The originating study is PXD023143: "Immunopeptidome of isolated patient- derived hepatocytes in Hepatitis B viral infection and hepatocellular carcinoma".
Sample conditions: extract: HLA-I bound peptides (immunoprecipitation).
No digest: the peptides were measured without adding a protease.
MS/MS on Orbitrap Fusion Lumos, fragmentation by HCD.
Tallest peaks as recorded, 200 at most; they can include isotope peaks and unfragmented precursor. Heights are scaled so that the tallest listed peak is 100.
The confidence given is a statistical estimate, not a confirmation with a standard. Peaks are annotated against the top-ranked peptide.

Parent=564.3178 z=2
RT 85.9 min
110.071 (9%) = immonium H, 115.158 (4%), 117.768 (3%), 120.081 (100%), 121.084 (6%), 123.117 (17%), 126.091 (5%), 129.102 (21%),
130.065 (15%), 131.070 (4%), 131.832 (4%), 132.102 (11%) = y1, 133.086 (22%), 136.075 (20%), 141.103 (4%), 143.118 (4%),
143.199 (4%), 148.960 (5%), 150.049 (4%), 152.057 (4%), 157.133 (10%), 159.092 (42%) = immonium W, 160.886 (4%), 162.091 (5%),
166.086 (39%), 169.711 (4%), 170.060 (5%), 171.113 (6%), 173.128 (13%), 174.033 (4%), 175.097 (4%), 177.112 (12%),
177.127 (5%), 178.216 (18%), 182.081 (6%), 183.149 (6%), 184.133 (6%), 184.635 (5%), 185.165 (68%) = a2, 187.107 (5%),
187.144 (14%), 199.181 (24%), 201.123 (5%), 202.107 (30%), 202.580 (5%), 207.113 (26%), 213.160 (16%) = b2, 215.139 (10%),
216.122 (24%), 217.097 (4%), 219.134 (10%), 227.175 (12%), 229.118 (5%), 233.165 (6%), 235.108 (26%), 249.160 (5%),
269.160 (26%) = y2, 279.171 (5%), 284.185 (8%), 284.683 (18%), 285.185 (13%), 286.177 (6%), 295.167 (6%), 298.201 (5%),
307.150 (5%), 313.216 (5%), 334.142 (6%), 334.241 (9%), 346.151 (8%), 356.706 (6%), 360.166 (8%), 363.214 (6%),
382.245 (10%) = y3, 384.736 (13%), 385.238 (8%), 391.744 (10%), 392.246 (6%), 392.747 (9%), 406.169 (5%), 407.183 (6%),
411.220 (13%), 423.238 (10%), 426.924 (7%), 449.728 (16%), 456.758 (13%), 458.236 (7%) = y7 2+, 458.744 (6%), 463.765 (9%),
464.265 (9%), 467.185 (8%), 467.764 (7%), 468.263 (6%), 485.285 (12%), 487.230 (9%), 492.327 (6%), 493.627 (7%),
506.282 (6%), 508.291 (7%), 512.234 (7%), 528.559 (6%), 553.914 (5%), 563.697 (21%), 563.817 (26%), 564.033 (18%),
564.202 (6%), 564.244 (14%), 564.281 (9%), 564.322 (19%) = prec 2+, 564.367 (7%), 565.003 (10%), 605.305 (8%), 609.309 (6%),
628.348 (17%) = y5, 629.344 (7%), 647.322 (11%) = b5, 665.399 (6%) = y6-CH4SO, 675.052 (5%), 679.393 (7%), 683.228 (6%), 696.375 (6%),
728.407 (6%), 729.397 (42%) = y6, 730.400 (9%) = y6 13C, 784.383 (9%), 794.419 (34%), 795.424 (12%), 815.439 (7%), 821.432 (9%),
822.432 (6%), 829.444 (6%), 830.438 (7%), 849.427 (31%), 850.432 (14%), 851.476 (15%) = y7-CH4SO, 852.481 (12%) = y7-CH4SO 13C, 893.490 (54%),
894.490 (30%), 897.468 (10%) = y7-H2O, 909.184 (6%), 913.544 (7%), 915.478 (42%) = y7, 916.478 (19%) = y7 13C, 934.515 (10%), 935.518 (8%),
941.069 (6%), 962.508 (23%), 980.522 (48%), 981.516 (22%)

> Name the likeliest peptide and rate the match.
VLWTM[Oxidation]VIHI - confident, 99%

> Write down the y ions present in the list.
y1, y2, y3, y5, y6 and y7.

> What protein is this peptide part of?
V-type proton ATPase 116 kDa subunit a 1 (ATP6V0A1, Q93050), residues 754 to 762.